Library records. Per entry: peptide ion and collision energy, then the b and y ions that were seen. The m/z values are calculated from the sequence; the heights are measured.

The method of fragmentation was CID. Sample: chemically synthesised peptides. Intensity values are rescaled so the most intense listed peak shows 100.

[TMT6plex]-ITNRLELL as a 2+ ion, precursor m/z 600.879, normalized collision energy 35
Mz 245.186 Int 3 y(2)
Mz 343.254 Int 12 b(1)
Mz 357.727 Int 16 b(4)^2
Mz 414.269 Int 6 b(5)^2
Mz 444.302 Int 5 b(2)
Mz 478.790 Int 100 b(6)^2
Mz 487.313 Int 9 y(4)
Mz 535.332 Int 43 b(7)^2
Mz 558.345 Int 5 b(3)
Mz 643.414 Int 2 y(5)
Mz 714.446 Int 1 b(4)
Mz 757.457 Int 3 y(6)
Mz 858.504 Int 20 y(7)
Mz 956.573 Int 4 b(6)
Mz 1069.657 Int 1 b(7)

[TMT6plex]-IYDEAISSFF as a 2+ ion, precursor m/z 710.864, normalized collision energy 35
Mz 313.155 Int 36 y(2)
Mz 343.254 Int 7 b(1)
Mz 487.219 Int 43 y(4)
Mz 506.318 Int 7 b(2)
Mz 600.303 Int 14 y(5)
Mz 621.345 Int 14 b(3)
Mz 671.340 Int 7 y(6)
Mz 821.424 Int 21 b(5)
Mz 934.508 Int 100 b(6)
Mz 1021.540 Int 21 b(7)
Mz 1108.572 Int 50 b(8)

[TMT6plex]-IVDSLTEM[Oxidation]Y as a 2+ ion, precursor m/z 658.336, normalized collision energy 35
Mz 329.117 Int 22 y(2)
Mz 343.254 Int 5 b(1)
Mz 442.323 Int 4 b(2)
Mz 458.159 Int 7 y(3)
Mz 557.350 Int 3 b(3)
Mz 559.207 Int 100 y(4)
Mz 757.466 Int 24 b(5)
Mz 759.323 Int 2 y(6)
Mz 858.513 Int 19 b(6)
Mz 874.350 Int 2 y(7)
Mz 973.418 Int 11 y(8)
Mz 987.556 Int 36 b(7)
Mz 1134.591 Int 4 b(8)

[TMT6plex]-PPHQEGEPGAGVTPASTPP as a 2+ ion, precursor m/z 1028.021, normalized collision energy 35
Mz 401.203 Int 5 y(4)
Mz 472.240 Int 7 y(5)
Mz 561.335 Int 3 b(3)
Mz 569.293 Int 15 y(6)
Mz 615.309 Int 16 b(10)^2
Mz 643.820 Int 13 b(11)^2
Mz 670.341 Int 20 y(7)
Mz 689.393 Int 2 b(4)
Mz 693.354 Int 3 b(12)^2
Mz 743.878 Int 69 b(13)^2
Mz 769.409 Int 13 y(8)
Mz 792.404 Int 18 b(14)^2
Mz 816.387 Int 7 y(17)^2
Mz 818.436 Int 10 b(5)
Mz 826.430 Int 5 y(9)
Mz 827.923 Int 38 b(15)^2
Mz 864.913 Int 3 y(18)^2
Mz 871.439 Int 18 b(16)^2
Mz 897.468 Int 16 y(10)
Mz 921.963 Int 64 b(17)^2
Mz 954.489 Int 30 y(11)
Mz 970.489 Int 100 b(18)^2
Mz 1004.500 Int 93 b(7)
Mz 1051.542 Int 20 y(12)
Mz 1101.553 Int 5 b(8)
Mz 1158.574 Int 3 b(9)
Mz 1229.611 Int 10 b(10)
Mz 1237.606 Int 18 y(14)
Mz 1286.633 Int 3 b(11)
Mz 1385.701 Int 30 b(12)
Mz 1486.749 Int 39 b(13)
Mz 1494.707 Int 5 y(16)
Mz 1583.802 Int 2 b(14)
Mz 1654.839 Int 5 b(15)
Mz 1728.819 Int 5 y(18)
Mz 1741.871 Int 5 b(16)
Mz 1842.918 Int 16 b(17)

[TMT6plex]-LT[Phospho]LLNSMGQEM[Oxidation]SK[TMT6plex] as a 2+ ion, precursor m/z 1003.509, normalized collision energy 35
Mz 343.254 Int 42 b(1)
Mz 376.276 Int 92 y(1)
Mz 463.308 Int 16 y(2)
Mz 524.268 Int 26 b(2)
Mz 528.257 Int 13 y(7)^2
Mz 610.343 Int 21 y(3)
Mz 628.794 Int 5 y(9)^2
Mz 637.352 Int 26 b(3)
Mz 685.336 Int 5 y(10)^2
Mz 739.386 Int 37 y(4)
Mz 741.878 Int 26 y(11)^2
Mz 750.436 Int 76 b(4)
Mz 832.385 Int 5 y(12)^2
Mz 864.479 Int 66 b(5)
Mz 867.444 Int 34 y(5)
Mz 924.466 Int 100 y(6)
Mz 951.511 Int 21 b(6)
Mz 1055.506 Int 34 y(7)
Mz 1082.552 Int 11 b(7)
Mz 1139.573 Int 8 b(8)
Mz 1142.538 Int 63 y(8)
Mz 1256.581 Int 76 y(9)
Mz 1267.632 Int 21 b(9)
Mz 1369.665 Int 58 y(10)
Mz 1396.674 Int 21 b(10)
Mz 1482.749 Int 95 y(11)
Mz 1543.710 Int 11 b(11)
Mz 1630.742 Int 13 b(12)
Mz 1663.763 Int 8 y(12)

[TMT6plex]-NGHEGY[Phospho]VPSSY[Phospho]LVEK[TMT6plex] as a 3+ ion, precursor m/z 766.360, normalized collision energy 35
Mz 344.213 Int 2 b(1)
Mz 359.239 Int 3 y(4)^2
Mz 362.682 Int 3 b(5)^2
Mz 376.276 Int 36 y(1)
Mz 401.235 Int 3 b(2)
Mz 480.754 Int 1 y(5)^2
Mz 484.197 Int 44 b(6)^2
Mz 505.318 Int 59 y(2)
Mz 524.270 Int 4 y(6)^2
Mz 533.731 Int 48 b(7)^2
Mz 538.294 Int 6 b(3)
Mz 567.786 Int 2 y(7)^2
Mz 582.258 Int 5 b(8)^2
Mz 604.387 Int 36 y(3)
Mz 616.312 Int 100 y(8)^2
Mz 625.774 Int 11 b(9)^2
Mz 665.846 Int 14 y(9)^2
Mz 667.336 Int 10 b(4)
Mz 669.290 Int 4 b(10)^2
Mz 717.471 Int 50 y(4)
Mz 724.358 Int 7 b(5)
Mz 787.361 Int 2 y(10)^2
Mz 790.805 Int 18 b(11)^2
Mz 815.872 Int 3 y(11)^2
Mz 847.347 Int 58 b(12)^2
Mz 880.393 Int 2 y(12)^2
Mz 896.881 Int 42 b(13)^2
Mz 948.923 Int 1 y(13)^2
Mz 960.500 Int 13 y(5)
Mz 961.402 Int 29 b(14)^2
Mz 967.387 Int 13 b(6)
Mz 977.434 Int 3 y(14)^2
Mz 1047.532 Int 15 y(6)
Mz 1066.456 Int 92 b(7)
Mz 1134.565 Int 6 y(7)
Mz 1231.617 Int 18 y(8)
Mz 1250.540 Int 2 b(9)
Mz 1330.686 Int 2 y(9)

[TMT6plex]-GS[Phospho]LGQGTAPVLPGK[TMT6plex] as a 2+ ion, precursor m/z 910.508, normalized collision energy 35
Mz 287.192 Int 1 b(1)
Mz 376.276 Int 15 y(1)
Mz 433.297 Int 4 y(2)
Mz 454.190 Int 3 b(2)
Mz 530.350 Int 100 y(3)
Mz 567.274 Int 2 b(3)
Mz 624.296 Int 9 b(4)
Mz 627.374 Int 1 y(11)^2
Mz 643.434 Int 33 y(4)
Mz 742.502 Int 3 y(5)
Mz 752.354 Int 16 b(5)
Mz 767.416 Int 2 y(13)^2
Mz 809.376 Int 8 b(6)
Mz 839.555 Int 72 y(6)
Mz 981.460 Int 13 b(8)
Mz 1011.640 Int 6 y(8)
Mz 1068.661 Int 15 y(9)
Mz 1177.582 Int 12 b(10)
Mz 1196.720 Int 3 y(10)
Mz 1253.741 Int 9 y(11)
Mz 1290.666 Int 33 b(11)
Mz 1366.826 Int 9 y(12)
Mz 1444.740 Int 2 b(13)

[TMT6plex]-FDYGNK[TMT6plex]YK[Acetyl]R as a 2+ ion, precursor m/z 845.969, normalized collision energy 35
Mz 345.224 Int 2 y(2)
Mz 377.239 Int 8 b(1)
Mz 433.276 Int 1 y(4)^2
Mz 490.298 Int 1 y(5)^2
Mz 492.266 Int 50 b(2)
Mz 508.288 Int 2 y(3)
Mz 592.329 Int 2 b(6)^2
Mz 600.340 Int 100 y(7)^2
Mz 655.329 Int 4 b(3)
Mz 657.854 Int 13 y(8)^2
Mz 673.861 Int 3 b(7)^2
Mz 712.350 Int 5 b(4)
Mz 758.914 Int 18 b(8)^2
Mz 826.393 Int 6 b(5)
Mz 865.546 Int 3 y(4)
Mz 979.589 Int 2 y(5)
Mz 1036.610 Int 8 y(6)
Mz 1183.651 Int 4 b(6)
Mz 1199.673 Int 57 y(7)
Mz 1314.700 Int 14 y(8)
Mz 1346.714 Int 2 b(7)
Mz 1516.820 Int 11 b(8)

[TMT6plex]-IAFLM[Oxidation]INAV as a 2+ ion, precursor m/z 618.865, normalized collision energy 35
Mz 303.166 Int 12 y(3)
Mz 416.250 Int 12 y(4)
Mz 563.286 Int 25 y(5)
Mz 674.444 Int 25 b(4)
Mz 821.479 Int 100 b(5)
Mz 934.563 Int 50 b(6)
Mz 1048.606 Int 25 b(7)

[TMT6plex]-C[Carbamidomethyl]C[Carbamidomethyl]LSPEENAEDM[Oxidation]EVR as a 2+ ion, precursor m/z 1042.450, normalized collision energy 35
Mz 390.201 Int 12 b(1)
Mz 403.230 Int 1 y(3)
Mz 550.265 Int 57 y(4)
Mz 663.316 Int 37 b(3)
Mz 665.292 Int 10 y(5)
Mz 750.348 Int 86 b(4)
Mz 794.335 Int 2 y(6)
Mz 847.400 Int 2 b(5)
Mz 865.372 Int 5 y(7)
Mz 976.443 Int 32 b(6)
Mz 979.415 Int 18 y(8)
Mz 1105.486 Int 32 b(7)
Mz 1108.458 Int 11 y(9)
Mz 1219.528 Int 15 b(8)
Mz 1237.500 Int 2 y(10)
Mz 1290.566 Int 11 b(9)
Mz 1334.553 Int 43 y(11)
Mz 1419.608 Int 27 b(10)
Mz 1421.585 Int 23 y(12)
Mz 1534.669 Int 100 y(13)
Mz 1681.671 Int 1 b(12)
Mz 1694.700 Int 5 y(14)
Mz 1810.713 Int 7 b(13)
Mz 1909.781 Int 7 b(14)

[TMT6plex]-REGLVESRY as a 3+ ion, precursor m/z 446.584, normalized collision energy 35
Mz 258.161 Int 1 b(2)^2
Mz 343.213 Int 2 b(4)^2
Mz 383.708 Int 2 y(6)^2
Mz 386.271 Int 7 b(1)
Mz 392.748 Int 100 b(5)^2
Mz 425.214 Int 10 y(3)
Mz 457.269 Int 11 b(6)^2
Mz 500.785 Int 2 b(7)^2
Mz 554.257 Int 5 y(4)
Mz 653.325 Int 2 y(5)